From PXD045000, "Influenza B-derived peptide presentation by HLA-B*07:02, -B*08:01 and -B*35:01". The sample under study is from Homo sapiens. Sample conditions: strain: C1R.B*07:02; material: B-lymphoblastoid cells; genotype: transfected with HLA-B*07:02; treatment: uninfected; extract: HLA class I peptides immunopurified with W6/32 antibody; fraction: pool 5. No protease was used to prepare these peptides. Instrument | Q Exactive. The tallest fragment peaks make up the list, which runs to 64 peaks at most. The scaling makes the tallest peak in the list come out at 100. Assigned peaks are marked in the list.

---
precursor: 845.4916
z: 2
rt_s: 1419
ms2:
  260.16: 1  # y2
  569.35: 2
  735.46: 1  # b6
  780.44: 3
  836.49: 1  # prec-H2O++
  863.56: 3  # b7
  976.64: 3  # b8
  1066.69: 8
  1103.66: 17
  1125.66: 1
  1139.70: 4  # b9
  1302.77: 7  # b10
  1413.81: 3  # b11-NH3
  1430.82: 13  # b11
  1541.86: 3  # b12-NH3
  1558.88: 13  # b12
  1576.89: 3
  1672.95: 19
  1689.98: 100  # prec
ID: KPRQPKKLYYQQL (firm, 99%)
Mods: none
Calculated monoisotopic mass: 1688.9726 Da
Error: -2.3 ppm
Explained intensity: 74%
Protein: Ubiquitin carboxyl-terminal hydrolase 7 (USP7, Q93009)
Protein positions: 869-881
Organism: Homo sapiens
Residues the ladder does not order: K1-K6